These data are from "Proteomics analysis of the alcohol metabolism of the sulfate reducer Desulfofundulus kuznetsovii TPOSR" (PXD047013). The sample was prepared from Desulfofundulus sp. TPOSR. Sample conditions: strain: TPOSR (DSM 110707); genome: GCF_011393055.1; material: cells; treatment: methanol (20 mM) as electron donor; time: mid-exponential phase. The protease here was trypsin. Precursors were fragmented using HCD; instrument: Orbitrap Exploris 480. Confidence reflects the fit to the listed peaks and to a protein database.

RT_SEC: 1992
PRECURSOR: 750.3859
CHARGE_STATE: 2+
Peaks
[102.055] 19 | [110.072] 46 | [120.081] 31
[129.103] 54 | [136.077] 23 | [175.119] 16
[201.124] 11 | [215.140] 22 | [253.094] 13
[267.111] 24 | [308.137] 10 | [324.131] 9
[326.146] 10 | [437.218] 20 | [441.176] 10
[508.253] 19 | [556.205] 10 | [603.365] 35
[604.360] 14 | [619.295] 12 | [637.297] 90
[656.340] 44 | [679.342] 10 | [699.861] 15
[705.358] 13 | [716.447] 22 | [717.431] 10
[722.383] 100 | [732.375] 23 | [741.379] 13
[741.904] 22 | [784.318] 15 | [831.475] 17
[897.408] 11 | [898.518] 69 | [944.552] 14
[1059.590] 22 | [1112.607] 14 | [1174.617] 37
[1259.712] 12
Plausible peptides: {"TSHDDLDIPAFLR": 0.99}
Formula: C66H102N18O22
Calculated monoisotopic mass: 1498.7416 Da
Precursor error: +10.4 ppm
Matched intensity: 39%
Bond coverage: 9 of 12
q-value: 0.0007
Measured neutral mass: 1498.757 Da
Peptide ends: one end was not made by the enzyme
Order not fixed by the main ion series: P9-L12
Peak labels:
110.072 → immonium H
120.081 → immonium F
175.119 → y1
308.137 → b3-H2O
326.146 → b3
441.176 → b4
556.205 → b5
603.365 → y5
656.340 → y11^2
699.861 → y12^2
716.447 → y6
741.379 → precursor-H2O^2
784.318 → b7
831.475 → y7
897.408 → b8
944.552 → y8
1059.590 → y9
1174.617 → y10